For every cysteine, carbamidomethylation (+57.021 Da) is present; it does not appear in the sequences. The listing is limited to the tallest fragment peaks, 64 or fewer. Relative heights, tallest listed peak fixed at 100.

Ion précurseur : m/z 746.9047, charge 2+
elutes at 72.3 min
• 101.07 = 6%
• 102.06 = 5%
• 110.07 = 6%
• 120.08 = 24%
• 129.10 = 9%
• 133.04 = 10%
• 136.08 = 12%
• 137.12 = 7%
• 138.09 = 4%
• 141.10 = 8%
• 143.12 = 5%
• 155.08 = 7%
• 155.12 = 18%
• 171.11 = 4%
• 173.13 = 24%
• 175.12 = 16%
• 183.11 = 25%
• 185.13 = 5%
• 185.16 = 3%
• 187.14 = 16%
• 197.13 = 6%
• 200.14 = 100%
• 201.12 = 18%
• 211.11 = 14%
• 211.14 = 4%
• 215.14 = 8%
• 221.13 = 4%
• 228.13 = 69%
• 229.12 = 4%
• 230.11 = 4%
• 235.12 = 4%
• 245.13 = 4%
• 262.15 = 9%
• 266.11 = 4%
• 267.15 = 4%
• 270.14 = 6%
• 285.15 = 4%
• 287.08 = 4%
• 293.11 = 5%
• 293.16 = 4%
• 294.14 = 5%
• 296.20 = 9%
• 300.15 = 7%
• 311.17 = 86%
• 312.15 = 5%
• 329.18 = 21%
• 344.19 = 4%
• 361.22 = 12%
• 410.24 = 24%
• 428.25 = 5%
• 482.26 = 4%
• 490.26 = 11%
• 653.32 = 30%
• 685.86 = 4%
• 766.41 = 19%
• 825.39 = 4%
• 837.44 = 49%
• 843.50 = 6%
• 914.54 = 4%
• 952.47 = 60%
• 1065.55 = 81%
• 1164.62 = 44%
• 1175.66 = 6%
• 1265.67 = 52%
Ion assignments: 175.12 [y1+]; 262.15 [y2+]; 361.22 [y3+]; 490.26 [y4+]; 653.32 [y5+]; 766.41 [y6+]; 837.44 [y7+]; 952.47 [y8+]; 1065.55 [y9+]; 1164.62 [y10+]; 1265.67 [y11+]; 228.13 [b2+]; 329.18 [b3+]; 428.25 [b4+]; 245.13 [y2-NH3+]; 344.19 [y3-NH3+]; 211.11 [b2-NH3+]; 311.17 [b3-H2O+]; 312.15 [b3-NH3+]; 410.24 [b4-H2O+]; 200.14 [a2+]; 173.13 [internal-TV-CO]; 183.11 [internal-TV-H2O]; 185.13 [internal-AI]; 187.14 [internal-LT-CO]; 197.13 [internal-LT-H2O]; 201.12 [internal-TV]; 215.14 [internal-LT]; 229.12 [internal-LD]; 293.11 [internal-YE]; 300.15 [internal-LDA]; 102.06 [imm E]; 136.08 [imm Y]
Best candidate: NLTVLDAIYEVSR
Reliability: 99%
PTMs: none | Calculated mass: 1491.7933 Da | Mass error: +1.0 ppm | Intensity explained: 82% | Bonds covered: 11 of 12 | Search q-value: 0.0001 | Taxon: Homo sapiens | Precursor neutral mass: 1491.795 Da

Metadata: Source organism: Homo sapiens. enzyme=trypsin. The peptide ions were fragmented by HCD; the mass spectrometer was Q Exactive.